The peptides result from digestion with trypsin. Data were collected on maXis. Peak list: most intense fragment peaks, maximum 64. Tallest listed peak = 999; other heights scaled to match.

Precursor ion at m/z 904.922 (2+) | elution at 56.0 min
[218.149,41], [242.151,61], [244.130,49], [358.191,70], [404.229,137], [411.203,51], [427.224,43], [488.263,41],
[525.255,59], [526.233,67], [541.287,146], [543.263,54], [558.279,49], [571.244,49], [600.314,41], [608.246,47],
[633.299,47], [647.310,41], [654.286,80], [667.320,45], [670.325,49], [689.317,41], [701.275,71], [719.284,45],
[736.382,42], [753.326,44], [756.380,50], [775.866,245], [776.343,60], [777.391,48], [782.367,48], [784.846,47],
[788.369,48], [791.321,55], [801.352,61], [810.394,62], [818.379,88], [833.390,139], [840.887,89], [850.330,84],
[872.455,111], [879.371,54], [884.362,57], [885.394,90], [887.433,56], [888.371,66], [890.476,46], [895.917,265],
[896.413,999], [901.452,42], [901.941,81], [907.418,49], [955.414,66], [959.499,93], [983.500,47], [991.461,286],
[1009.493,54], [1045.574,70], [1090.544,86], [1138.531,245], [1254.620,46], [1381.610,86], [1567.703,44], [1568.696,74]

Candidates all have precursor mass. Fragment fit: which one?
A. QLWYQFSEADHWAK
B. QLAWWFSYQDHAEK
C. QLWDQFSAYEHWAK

The answer is QLWDQFSAYEHWAK, option C. The number of matched b and y ions is 7 for A, 3 for B and 13 for C.

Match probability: 99%
Fragment annotation:
* 218.149 = y2
* 404.229 = y3
* 541.287 = y4
* 670.325 = y5
* 833.390 = y6
* 991.461 = y8
* 1138.531 = y9
* 1381.610 = y11
* 1567.703 = y12
* 840.887 = y13^2+
* 242.151 = b2
* 543.263 = b4
* 818.379 = b6
* 411.203 = b3-17
* 525.255 = b4-18
* 526.233 = b4-17
* 654.286 = b5-17
* 801.352 = b6-17
* 888.371 = b7-17
* 895.917 = prec-18^2+
* 896.413 = prec-17^2+
* 1568.696 = y12 isotope